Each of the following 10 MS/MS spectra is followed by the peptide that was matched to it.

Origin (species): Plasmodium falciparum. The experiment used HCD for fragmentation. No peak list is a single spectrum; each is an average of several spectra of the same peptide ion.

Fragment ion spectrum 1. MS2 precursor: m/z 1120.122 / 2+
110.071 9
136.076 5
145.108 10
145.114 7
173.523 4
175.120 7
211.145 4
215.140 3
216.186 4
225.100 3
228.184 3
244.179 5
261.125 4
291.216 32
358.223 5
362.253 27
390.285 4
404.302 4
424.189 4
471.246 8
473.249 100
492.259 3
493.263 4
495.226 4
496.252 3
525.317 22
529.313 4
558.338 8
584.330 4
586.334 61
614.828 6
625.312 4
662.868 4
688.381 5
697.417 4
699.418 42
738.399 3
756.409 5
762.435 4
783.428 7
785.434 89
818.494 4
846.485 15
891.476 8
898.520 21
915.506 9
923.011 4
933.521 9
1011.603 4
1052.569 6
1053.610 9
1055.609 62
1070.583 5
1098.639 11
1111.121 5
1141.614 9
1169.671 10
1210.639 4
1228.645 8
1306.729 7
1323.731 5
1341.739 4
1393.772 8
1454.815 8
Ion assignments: 291.216 y1 +K[iTRAQ4plex], 362.253 y2 +A, 525.317 y3 +Y, 688.381 y4 +Y, 785.434 y5 +P, 898.520 y6 +L, 1011.603 y7 +I, 1098.639 y8 +S, 1169.671 y9 +A, 1306.729 y10 +H, 1393.772 y11 +S, 244.179 b1 +[iTRAQ4plex]-V, 358.223 b2 +N, 473.249 b3 +D, 586.334 b4 +I, 699.418 b5 +L, 846.485 b6 +F, 933.521 b7 +S, 1070.583 b8 +H, 1141.614 b9 +A, 1228.645 b10 +S, 614.828 b10++, 1341.739 b11 +I, 1454.815 b12 +L, 915.506 b7-H2O, 1052.569 b8-H2O, 1210.639 b10-H2O, 1323.731 b11-H2O, 216.186 a1, 558.338 a4, 818.494 a6, 1111.121 parent-H2O++, 211.145 LP internal, 225.100 SH internal, 261.125 PY internal, 424.189 PYY internal, 495.226 PYYA internal, 110.071 imm H, 136.076 imm Y, 145.108 cleaved tag
Likeliest peptide: [iTRAQ4plex]-VNDILFSHASILPYYAK[iTRAQ4plex] (confidence 99%)
Molecular formula: C101[13C]6H163N23[15N]2O27 | Matched intensity: 78%

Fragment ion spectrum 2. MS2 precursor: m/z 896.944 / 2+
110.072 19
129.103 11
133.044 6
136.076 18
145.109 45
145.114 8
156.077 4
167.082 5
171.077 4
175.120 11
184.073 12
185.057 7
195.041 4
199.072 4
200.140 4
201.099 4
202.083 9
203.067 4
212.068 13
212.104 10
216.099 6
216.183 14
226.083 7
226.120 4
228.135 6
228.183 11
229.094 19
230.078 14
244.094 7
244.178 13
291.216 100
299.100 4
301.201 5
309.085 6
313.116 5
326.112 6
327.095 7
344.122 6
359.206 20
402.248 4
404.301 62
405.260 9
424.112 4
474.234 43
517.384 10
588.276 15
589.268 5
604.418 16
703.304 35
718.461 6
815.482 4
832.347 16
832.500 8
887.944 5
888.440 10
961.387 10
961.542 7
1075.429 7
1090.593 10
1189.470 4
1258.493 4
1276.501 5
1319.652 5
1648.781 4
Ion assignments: 291.216 y1 +K[iTRAQ4plex], 404.301 y2 +L, 517.384 y3 +I, 604.418 y4 +S, 718.461 y5 +N, 832.500 y6 +N, 961.542 y7 +E, 1090.593 y8 +E, 1319.652 y10 +ND, 244.178 b1 +[iTRAQ4plex]-V, 359.206 b2 +D, 474.234 b3 +D, 588.276 b4 +N, 703.304 b5 +D, 832.347 b6 +E, 961.387 b7 +E, 1075.429 b8 +N, 1189.470 b9 +N, 1276.501 b10 +S, 815.482 y6-NH3, 1258.493 b10-H2O, 216.183 a1, 887.944 parent-H2O++, 888.440 parent-NH3++, 184.073 NS-H2O internal, 201.099 NN-CO internal, 202.083 NS internal, 216.099 EN-CO internal, 226.083 EN-H2O internal, 229.094 NN internal, 230.078 DN internal, 244.094 EN internal, 145.109 cleaved tag
Likeliest peptide: [iTRAQ4plex]-VDDNDEENNSILK[iTRAQ4plex] (confidence 99%)
Molecular formula: C68[13C]6H121N19[15N]2O30 | Matched intensity: 72%

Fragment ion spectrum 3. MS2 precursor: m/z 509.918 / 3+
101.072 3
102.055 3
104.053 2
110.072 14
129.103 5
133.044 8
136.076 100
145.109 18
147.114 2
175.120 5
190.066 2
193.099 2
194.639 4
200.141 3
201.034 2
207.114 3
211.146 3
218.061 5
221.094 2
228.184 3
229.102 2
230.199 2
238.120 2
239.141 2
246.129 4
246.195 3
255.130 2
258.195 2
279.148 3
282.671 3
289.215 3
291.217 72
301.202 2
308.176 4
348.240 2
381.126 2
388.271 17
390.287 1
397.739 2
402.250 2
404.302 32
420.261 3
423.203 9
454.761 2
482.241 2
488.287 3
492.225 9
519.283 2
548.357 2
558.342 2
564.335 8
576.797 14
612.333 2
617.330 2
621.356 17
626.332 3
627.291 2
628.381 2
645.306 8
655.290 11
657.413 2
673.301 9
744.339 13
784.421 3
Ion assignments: 291.217 y1 +K[iTRAQ4plex], 404.302 y2 +L, 564.335 y3 +C[Carbamidomethyl], 282.671 y3++, 621.356 y4 +G, 784.421 y5 +Y, 308.176 b1 +[iTRAQ4plex]-Y, 423.203 b2 +D, 673.301 b4 +SY, 744.339 b5 +A, 492.225 b3-H2O, 655.290 b4-H2O, 482.241 a3, 645.306 a4, 190.066 GC[Carbamidomethyl]-CO internal, 193.099 YG-CO internal, 218.061 GC[Carbamidomethyl] internal, 221.094 YG internal, 381.126 YGC[Carbamidomethyl] internal, 133.044 imm C(cam), 136.076 imm Y, 145.109 cleaved tag
Likeliest peptide: [iTRAQ4plex]-YDSYAYGC[Carbamidomethyl]LK[iTRAQ4plex] (confidence 99%)
Molecular formula: C64[13C]6H102N14[15N]2O20S | Matched intensity: 70%

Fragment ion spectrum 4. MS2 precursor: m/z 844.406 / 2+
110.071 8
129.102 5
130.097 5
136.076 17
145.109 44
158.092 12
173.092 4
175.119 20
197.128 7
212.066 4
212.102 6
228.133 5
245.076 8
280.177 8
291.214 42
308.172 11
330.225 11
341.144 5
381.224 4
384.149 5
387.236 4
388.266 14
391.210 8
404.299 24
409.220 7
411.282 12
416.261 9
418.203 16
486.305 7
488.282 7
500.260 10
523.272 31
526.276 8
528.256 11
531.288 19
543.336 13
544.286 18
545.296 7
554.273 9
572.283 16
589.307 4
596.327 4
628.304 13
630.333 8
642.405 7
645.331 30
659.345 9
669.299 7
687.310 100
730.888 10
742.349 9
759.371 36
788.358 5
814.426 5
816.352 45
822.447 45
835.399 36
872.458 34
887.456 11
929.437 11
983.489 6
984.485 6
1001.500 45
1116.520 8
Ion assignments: 175.119 y1 +R, 418.203 y3 +QD, 531.288 y4 +I, 645.331 y5 +N, 759.371 y6 +N, 872.458 y7 +I, 1001.500 y8 +E, 1116.520 y9 +D, 308.172 b1 +[iTRAQ4plex]-Y, 409.220 b2 +T, 572.283 b3 +Y, 687.310 b4 +D, 816.352 b5 +E, 929.437 b6 +I, 158.092 y1-NH3, 628.304 y5-NH3, 742.349 y6-NH3, 983.489 y8-H2O, 391.210 b2-H2O, 554.273 b3-H2O, 669.299 b4-H2O, 280.177 a1, 381.224 a2, 544.286 a3, 788.358 a5, 835.399 parent-H2O++, 228.133 IN internal, 245.076 DE internal, 136.076 imm Y, 145.109 cleaved tag, 545.296 a3 isotope, 984.485 y8-H2O isotope
Likeliest peptide: [iTRAQ4plex]-YTYDEINNIQDR (confidence 99%)
Molecular formula: C70[13C]3H110N19[15N]O26 | Matched intensity: 64%

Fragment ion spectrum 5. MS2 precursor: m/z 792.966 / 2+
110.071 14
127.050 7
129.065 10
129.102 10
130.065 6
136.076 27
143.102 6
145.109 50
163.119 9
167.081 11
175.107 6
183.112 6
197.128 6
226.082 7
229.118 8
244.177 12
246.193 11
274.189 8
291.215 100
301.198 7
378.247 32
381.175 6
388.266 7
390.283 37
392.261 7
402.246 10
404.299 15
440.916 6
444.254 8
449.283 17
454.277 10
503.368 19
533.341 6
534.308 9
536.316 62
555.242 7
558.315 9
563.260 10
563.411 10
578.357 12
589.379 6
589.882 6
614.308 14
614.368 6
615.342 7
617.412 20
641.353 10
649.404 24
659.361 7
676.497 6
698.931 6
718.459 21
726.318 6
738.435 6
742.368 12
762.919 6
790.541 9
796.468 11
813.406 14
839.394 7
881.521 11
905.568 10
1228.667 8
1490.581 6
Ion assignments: 291.215 y1 +K[iTRAQ4plex], 390.283 y2 +V, 503.368 y3 +L, 617.412 y4 +N, 718.459 y5 +T, 881.521 y6 +Y, 1228.667 y9 +PSY, 244.177 b1 +[iTRAQ4plex]-V, 274.189 y1-NH3, 726.318 PSYYTN internal, 136.076 imm Y, 145.109 cleaved tag
Likeliest peptide: [iTRAQ4plex]-VIPSYYTNLVK[iTRAQ4plex] (confidence 99%)
Molecular formula: C70[13C]6H121N15[15N]2O19 | Matched intensity: 37%

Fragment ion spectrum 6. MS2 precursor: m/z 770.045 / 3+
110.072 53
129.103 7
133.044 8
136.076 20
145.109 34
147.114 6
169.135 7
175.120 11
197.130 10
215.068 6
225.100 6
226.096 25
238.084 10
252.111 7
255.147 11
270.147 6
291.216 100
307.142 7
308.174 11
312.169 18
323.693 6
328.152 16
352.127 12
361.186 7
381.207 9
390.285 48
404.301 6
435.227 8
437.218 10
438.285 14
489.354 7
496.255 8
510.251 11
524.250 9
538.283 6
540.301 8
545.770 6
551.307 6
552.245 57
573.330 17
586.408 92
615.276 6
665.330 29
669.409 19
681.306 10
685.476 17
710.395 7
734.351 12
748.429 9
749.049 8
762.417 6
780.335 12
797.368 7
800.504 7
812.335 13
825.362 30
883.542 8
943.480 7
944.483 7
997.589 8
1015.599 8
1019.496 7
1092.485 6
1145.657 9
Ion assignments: 291.216 y1 +K[iTRAQ4plex], 390.285 y2 +V, 489.354 y3 +V, 586.408 y4 +P, 685.476 y5 +V, 800.504 y6 +D, 308.174 b1 +[iTRAQ4plex]-Y, 437.218 b2 +E, 552.245 b3 +D, 665.330 b4 +I, 825.362 b5 +C[Carbamidomethyl], 681.306 b10++, 812.335 b12++ +M[Oxidation]D, 883.542 y7-CH4SO, 997.589 y8-CH4SO, 1092.485 b8-H2O, 615.276 b9-H2O++, 524.250 a3, 797.368 a5, 169.135 VP-CO internal, 197.130 VP internal, 225.100 SH internal, 252.111 HN internal, 110.072 imm H, 133.044 imm C(cam), 136.076 imm Y, 145.109 cleaved tag
Likeliest peptide: [iTRAQ4plex]-YEDIC[Carbamidomethyl]PTSHNM[Oxidation]DVPVVK[iTRAQ4plex] (confidence 99%)
Molecular formula: C94[13C]6H158N24[15N]2O32S2 | Matched intensity: 64%

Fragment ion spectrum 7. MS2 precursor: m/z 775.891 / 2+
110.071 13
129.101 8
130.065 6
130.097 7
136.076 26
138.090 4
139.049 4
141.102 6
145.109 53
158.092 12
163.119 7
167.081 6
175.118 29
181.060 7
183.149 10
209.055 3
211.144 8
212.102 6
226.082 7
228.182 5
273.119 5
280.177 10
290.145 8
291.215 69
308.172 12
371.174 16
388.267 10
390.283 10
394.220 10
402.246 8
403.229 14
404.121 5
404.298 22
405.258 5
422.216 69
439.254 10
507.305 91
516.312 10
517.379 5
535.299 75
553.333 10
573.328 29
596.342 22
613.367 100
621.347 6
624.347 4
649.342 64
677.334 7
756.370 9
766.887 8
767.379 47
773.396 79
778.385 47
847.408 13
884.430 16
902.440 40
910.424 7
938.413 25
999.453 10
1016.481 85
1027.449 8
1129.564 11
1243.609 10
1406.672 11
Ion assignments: 175.118 y1 +R, 290.145 y2 +D, 403.229 y3 +I, 516.312 y4 +L, 613.367 y5 +P, 773.396 y6 +C[Carbamidomethyl], 902.440 y7 +E, 1016.481 y8 +N, 1129.564 y9 +I, 1243.609 y10 +N, 308.172 b1 +[iTRAQ4plex]-Y, 422.216 b2 +N, 535.299 b3 +I, 649.342 b4 +N, 778.385 b5 +E, 938.413 b6 +C[Carbamidomethyl], 158.092 y1-NH3, 273.119 y2-NH3, 596.342 y5-NH3, 756.370 y6-NH3, 884.430 y7-H2O, 999.453 y8-NH3, 280.177 a1, 394.220 a2, 507.305 a3, 621.347 a4, 910.424 a6, 766.887 parent-H2O++, 767.379 parent-NH3++, 183.149 PL-CO internal, 211.144 PL internal, 371.174 C[Carbamidomethyl]PL internal, 404.121 NEC[Carbamidomethyl] internal, 439.254 PLID internal, 136.076 imm Y, 145.109 cleaved tag
Likeliest peptide: [iTRAQ4plex]-YNINEC[Carbamidomethyl]PLIDR (confidence 99%)
Molecular formula: C64[13C]3H107N18[15N]O21S | Matched intensity: 78%

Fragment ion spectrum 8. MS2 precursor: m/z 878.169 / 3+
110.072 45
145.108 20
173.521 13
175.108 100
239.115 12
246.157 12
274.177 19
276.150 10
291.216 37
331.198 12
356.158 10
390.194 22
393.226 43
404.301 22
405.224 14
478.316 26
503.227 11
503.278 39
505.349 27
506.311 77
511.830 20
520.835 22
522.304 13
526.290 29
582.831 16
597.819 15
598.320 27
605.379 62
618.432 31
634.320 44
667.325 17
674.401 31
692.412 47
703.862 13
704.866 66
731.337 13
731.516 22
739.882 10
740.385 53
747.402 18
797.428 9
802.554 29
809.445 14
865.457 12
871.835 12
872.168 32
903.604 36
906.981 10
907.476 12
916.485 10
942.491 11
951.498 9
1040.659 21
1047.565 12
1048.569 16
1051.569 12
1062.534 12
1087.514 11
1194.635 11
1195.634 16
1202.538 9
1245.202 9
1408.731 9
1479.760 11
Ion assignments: 291.216 y1 +K[iTRAQ4plex], 404.301 y2 +L, 505.349 y3 +T, 618.432 y4 +L, 731.516 y5 +I, 802.554 y6 +A, 903.604 y7 +T, 1040.659 y8 +H, 520.835 y8++, 809.445 b4, 405.224 b4++, 1051.569 b6 +IE, 526.290 b6++, 582.831 b7++ +I, 1408.731 b9 +ED, 704.866 b9++, 1479.760 b10 +A, 740.385 b10++, 865.457 b12++ +IH, 951.498 b14++ +TA, 511.830 y8-H2O++, 906.981 b13-H2O++, 907.476 b13-NH3++, 942.491 b14-H2O++, 872.168 parent-H2O+++, 239.115 HT internal, 110.072 imm H, 145.108 cleaved tag
Likeliest peptide: [iTRAQ4plex]-YNK[iTRAQ4plex]DIEIEDAIHTAILTLK[iTRAQ4plex] (confidence 99%)
Molecular formula: C111[13C]9H198N27[15N]3O35 | Matched intensity: 44%

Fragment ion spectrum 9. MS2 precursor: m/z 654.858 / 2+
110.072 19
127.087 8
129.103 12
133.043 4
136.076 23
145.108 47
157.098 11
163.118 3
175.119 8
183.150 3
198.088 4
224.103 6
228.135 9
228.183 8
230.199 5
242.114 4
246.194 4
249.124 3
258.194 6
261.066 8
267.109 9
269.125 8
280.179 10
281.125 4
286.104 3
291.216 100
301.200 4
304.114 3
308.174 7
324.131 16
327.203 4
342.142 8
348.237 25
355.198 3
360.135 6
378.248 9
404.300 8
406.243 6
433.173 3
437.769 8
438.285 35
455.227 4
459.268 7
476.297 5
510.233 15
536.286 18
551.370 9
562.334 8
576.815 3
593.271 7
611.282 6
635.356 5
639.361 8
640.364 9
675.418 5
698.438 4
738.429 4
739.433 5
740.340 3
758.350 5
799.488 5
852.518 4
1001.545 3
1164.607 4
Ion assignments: 291.216 y1 +K[iTRAQ4plex], 438.285 y2 +F, 551.370 y3 +I, 698.438 y4 +F, 799.488 y5 +T, 1001.545 y7 +SD, 308.174 b1 +[iTRAQ4plex]-Y, 510.233 b3 +SD, 611.282 b4 +T, 758.350 b5 +F, 593.271 b4-H2O, 740.340 b5-H2O, 280.179 a1, 286.104 SDT-H2O internal, 304.114 SDT internal, 136.076 imm Y, 145.108 cleaved tag
Likeliest peptide: [iTRAQ4plex]-YSDTFIFK[iTRAQ4plex] (confidence 99%)
Molecular formula: C58[13C]6H93N11[15N]2O16 | Matched intensity: 46%

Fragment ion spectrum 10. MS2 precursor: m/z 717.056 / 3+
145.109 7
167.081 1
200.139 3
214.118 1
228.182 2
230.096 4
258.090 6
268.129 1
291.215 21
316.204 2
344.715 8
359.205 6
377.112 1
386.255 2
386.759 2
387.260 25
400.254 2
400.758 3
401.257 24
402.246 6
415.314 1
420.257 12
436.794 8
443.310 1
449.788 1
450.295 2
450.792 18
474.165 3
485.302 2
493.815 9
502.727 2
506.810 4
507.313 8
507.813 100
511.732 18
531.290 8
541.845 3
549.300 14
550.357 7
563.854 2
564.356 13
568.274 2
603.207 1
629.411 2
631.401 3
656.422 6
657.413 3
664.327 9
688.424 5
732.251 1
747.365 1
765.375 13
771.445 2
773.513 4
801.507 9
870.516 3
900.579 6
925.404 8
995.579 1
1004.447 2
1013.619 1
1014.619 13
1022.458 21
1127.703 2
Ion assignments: 291.215 y1 +K[iTRAQ4plex], 420.257 y2 +E, 549.300 y3 +E, 664.327 y4 +D, 765.375 y5 +T, 925.404 y6 +C[Carbamidomethyl], 1022.458 y7 +P, 511.732 y7++, 568.274 y8++ +I, 359.205 b2 +[iTRAQ4plex]-VD, 631.401 b3 +K[iTRAQ4plex], 316.204 b3++, 688.424 b4 +G, 344.715 b4++, 801.507 b5 +L, 401.257 b5++, 900.579 b6 +V, 450.792 b6++, 1014.619 b7 +N, 507.813 b7++, 1127.703 b8 +I, 564.356 b8++, 402.246 y2-H2O, 531.290 y3-H2O, 747.365 y5-H2O, 1004.447 y7-H2O, 502.727 y7-H2O++, 773.513 a5, 214.118 VN internal, 230.096 PC[Carbamidomethyl]-CO internal, 258.090 PC[Carbamidomethyl] internal, 377.112 C[Carbamidomethyl]TD internal, 443.310 K[iTRAQ4plex]GL internal, 474.165 PC[Carbamidomethyl]TD internal, 603.207 PC[Carbamidomethyl]TDE internal, 732.251 PC[Carbamidomethyl]TDEE internal, 145.109 cleaved tag
Likeliest peptide: [iTRAQ4plex]-VDK[iTRAQ4plex]GLVNIPC[Carbamidomethyl]TDEEK[iTRAQ4plex] (confidence 99%)
Molecular formula: C84[13C]9H157N22[15N]3O30S | Matched intensity: 78% | From protein: Fructose-bisphosphate aldolase (FBPA, Q7KQL9)